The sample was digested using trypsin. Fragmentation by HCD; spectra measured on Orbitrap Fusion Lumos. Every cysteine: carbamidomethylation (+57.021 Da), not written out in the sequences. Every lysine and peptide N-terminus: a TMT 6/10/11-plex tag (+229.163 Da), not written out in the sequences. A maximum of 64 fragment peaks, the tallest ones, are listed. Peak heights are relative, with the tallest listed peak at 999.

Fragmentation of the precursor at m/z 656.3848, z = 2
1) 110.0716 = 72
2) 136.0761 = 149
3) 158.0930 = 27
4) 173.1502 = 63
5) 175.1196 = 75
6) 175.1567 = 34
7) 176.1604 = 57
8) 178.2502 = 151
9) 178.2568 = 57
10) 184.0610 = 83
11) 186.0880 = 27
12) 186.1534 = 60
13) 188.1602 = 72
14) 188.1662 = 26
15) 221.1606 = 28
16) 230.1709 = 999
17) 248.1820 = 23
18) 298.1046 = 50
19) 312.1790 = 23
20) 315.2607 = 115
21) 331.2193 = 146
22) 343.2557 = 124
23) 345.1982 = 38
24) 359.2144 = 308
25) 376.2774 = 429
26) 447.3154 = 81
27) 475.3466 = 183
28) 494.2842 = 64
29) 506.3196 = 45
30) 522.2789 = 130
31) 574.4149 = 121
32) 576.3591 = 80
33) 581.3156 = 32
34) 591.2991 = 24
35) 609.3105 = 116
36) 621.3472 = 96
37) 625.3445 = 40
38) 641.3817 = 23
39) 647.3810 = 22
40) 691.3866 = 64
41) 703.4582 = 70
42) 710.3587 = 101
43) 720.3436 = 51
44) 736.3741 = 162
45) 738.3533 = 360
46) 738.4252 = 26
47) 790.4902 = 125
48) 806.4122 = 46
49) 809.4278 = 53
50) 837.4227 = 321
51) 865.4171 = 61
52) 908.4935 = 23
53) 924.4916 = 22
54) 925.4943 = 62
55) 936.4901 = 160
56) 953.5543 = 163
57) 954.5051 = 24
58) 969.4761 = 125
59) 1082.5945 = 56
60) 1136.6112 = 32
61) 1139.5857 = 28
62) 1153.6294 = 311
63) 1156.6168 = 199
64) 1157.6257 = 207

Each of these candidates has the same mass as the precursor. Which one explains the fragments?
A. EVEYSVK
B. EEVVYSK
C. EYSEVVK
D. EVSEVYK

Answer: C
Matching b and y ions: 6 for A, 4 for B, 12 for C and 4 for D.

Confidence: very strong
Peak assignments: 376.2774 is y1, 475.3466 is y2, 574.4149 is y3, 703.4582 is y4, 790.4902 is y5, 953.5543 is y6, 359.2144 is b1, 522.2789 is b2, 609.3105 is b3, 738.3533 is b4, 837.4227 is b5, 936.4901 is b6, 591.2991 is b3-H2O, 720.3436 is b4-H2O, 331.2193 is a1, 494.2842 is a2, 581.3156 is a3, 710.3587 is a4, 809.4278 is a5, 908.4935 is a6, 647.3810 is prec-H2O++, 136.0761 is imm(Y), 230.1709 is cleaved tag